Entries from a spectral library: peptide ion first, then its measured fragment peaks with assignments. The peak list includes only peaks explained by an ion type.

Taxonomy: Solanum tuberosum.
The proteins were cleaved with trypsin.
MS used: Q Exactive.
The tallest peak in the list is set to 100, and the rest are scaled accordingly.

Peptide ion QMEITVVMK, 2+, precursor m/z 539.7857
[
• 147.1132 100 [y1]
• 278.1540 86 [y2]
• 102.0568 73 [imm. E]
• 577.3385 59 [y5]
• 377.2222 52 [y3]
• 104.0541 47 [imm. M]
• 684.3367 30 [b6-H2O]
• 690.4198 25 [y6]
• 371.1366 24 [b3-H2O]
• 819.4664 24 [y7]
• 783.4056 22 [b7-H2O]
]
Assignment confidence: 99%

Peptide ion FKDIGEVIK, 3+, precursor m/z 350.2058
[
• 120.0819 100 [imm. F]
• 129.1022 66 [y1-H2O]
• 147.1136 61 [y1]
• 260.1970 28 [y2]
• 391.1980 14 [b3]
• 286.1402 11 [internal-DIG]
• 359.2661 10 [y3]
• 276.1721 9 [b2]
• 545.3279 7 [y5]
• 470.2992 7 [y4-H2O]
• 244.1354 7 [b4-NH3^2]
• 488.3097 4 [y4]
]
Assignment confidence: 99%

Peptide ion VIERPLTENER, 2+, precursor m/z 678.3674
[
• 858.4312 100 [y7]
• 175.1198 88 [y1]
• 185.1635 81 [a2]
• 498.3036 38 [b4]
• 507.7725 36 [y8^2]
• 1126.5486 29 [y9-NH3]
• 418.2049 27 [y3]
• 1181.6163 23 [b10]
• 938.5303 22 [b8]
• 669.3580 19 [precursor-H2O^2]
• 1153.6218 19 [a10]
• 158.0928 14 [y1-NH3]
• 1052.5735 13 [b9]
• 648.2905 12 [y5]
• 997.5072 11 [y8-NH3]
• 401.1790 10 [y3-NH3]
• 102.0563 10 [imm. E]
• 910.5356 9 [a8]
• 429.7231 8 [y7^2]
]
Assignment confidence: 99%